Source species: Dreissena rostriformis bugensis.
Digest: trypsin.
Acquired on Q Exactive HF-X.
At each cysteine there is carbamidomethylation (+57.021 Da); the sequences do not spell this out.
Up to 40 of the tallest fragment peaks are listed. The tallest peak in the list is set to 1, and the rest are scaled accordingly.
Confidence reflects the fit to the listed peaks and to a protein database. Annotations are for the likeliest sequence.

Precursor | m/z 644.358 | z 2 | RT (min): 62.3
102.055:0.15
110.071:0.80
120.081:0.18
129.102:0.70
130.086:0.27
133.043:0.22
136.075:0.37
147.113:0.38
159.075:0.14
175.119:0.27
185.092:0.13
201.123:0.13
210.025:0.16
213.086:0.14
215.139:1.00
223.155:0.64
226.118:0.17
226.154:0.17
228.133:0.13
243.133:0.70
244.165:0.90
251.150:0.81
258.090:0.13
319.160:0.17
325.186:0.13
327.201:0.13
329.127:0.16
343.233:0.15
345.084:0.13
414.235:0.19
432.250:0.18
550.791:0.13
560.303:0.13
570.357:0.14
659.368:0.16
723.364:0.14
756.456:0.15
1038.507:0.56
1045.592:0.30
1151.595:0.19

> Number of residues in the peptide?
Number of residues: 12.

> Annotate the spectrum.
| m/z | ion |
|---|---|
| 102.055 | Imm-E |
| 129.102 | y(1)-H2O |
| 130.086 | y(1)-NH3 |
| 147.113 | y(1) |
| 215.139 | a(2) |
| 226.154 | y(2)-H2O |
| 243.133 | b(2) |
| 244.165 | y(2) |
| 327.201 | internal VQV |
| 343.233 | y(3) |
| 414.235 | internal SVQV |
| 570.357 | y(5) |
| 756.456 | y(7) |
| 1045.592 | y(10) |

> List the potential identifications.
IETSTSVQVVPK
Reliability: near certain
Another precursor seems to contribute: HLSVEYGALGDK, charge 2, m/z 644.83; its peaks: b(2) 251.150, y(3) 319.160, y(6) 560.303, y(7) 723.364, y(10) 1038.507, y(11) 1151.595